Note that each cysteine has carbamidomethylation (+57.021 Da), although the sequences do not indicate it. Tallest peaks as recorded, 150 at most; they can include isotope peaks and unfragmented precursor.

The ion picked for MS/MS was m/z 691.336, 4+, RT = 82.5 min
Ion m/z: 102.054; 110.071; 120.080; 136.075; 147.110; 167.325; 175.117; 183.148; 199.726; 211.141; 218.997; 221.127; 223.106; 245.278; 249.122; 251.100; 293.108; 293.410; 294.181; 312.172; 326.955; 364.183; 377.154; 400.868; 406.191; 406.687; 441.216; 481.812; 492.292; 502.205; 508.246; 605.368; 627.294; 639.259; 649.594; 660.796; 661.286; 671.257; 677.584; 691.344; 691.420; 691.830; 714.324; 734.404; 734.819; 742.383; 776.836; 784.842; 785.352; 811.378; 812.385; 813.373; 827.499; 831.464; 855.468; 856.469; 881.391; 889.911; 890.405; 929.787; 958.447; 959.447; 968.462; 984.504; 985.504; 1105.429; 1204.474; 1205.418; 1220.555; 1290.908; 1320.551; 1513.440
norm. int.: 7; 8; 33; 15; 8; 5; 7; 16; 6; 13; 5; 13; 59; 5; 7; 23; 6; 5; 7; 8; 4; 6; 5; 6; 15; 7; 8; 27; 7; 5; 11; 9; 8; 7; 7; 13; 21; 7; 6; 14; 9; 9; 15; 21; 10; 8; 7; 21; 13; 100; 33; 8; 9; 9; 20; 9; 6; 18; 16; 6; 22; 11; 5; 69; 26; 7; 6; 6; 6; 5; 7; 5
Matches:
1) SYLIHAGLEPLTFTNM(ox)FPSWEHR (prob. 99%)
Modified residues: oxidation on M16 | Theoretical neutral mass: 2761.3323 Da | Matched intensity: 64% | Bonds covered: 13 of 22 | Taxon: Homo sapiens | Stretches of unproven order: S1-Y2, I4-G7, P10-L11, T12-M16
Marked peaks:
175.117: y1
312.172: y2
441.216: y3
627.294: y4
714.324: y5
811.378: y6
406.191: y6^2
958.447: y7
784.842: y12^2
889.911: y14^2
251.100: b2
364.183: b3
742.383: b7
855.468: b8
984.504: b9
881.391: y14-NH3^2
223.106: a2
183.148: int(PL-CO)
211.141: int(PL)
221.127: int(TF-CO)
249.122: int(TF)
102.054: imm. E
110.071: imm. H
120.080: imm. F
136.075: imm. Y
812.385: y6+i
856.469: b8+i
890.405: y14^2+i
959.447: y7+i
985.504: b9+i

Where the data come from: Species sampled: Homo sapiens. Cleaved with trypsin. The technique used to fragment the peptides was HCD.